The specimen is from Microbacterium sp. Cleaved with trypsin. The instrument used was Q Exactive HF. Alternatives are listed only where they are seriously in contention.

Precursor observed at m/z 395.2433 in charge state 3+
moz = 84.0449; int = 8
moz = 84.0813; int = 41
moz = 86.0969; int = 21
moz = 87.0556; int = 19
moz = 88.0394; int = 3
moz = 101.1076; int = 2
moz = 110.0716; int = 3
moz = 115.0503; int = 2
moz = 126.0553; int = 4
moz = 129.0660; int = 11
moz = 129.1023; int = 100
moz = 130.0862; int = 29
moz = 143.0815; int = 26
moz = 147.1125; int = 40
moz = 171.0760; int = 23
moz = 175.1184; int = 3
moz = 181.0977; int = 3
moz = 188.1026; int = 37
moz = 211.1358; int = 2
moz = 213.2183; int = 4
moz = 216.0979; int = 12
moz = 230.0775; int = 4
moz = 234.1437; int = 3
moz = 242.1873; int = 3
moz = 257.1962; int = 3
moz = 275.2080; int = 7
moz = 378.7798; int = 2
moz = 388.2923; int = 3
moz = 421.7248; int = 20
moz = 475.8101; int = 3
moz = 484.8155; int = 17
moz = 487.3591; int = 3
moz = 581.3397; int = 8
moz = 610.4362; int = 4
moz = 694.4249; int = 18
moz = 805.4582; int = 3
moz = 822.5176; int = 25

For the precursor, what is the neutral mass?
1182.708 Da, found by subtracting 1.00728 from the m/z and multiplying the difference by 3.

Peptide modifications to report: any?
No modification to report.

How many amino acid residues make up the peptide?
Number of residues: 10.

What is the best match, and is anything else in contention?
  NTPDRLVLKK - 99%

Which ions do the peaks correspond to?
[(129.1023, "y1-H2O"), (84.0813, "imm. K-NH3"), (147.1125, "y1"), (188.1026, "a2"), (130.0862, "y1-NH3"), (86.0969, "imm. L/I"), (87.0556, "a1"), (694.4249, "internal-PDRLVL"), (484.8155, "y8++"), (216.0979, "b2"), (581.3397, "internal-PDRLV"), (275.2080, "y2"), (257.1962, "y2-H2O"), (388.2923, "y3"), (475.8101, "y8-H2O++"), (88.0394, "imm. D"), (487.3591, "y4"), (378.7798, "y6++"), (101.1076, "imm. K")]

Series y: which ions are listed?
y1, y2, y3, y4, y6 and y8.

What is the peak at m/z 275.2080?
What appears at m/z 275.2080 is y2, namely the last 2 residues (KK), charge 1+.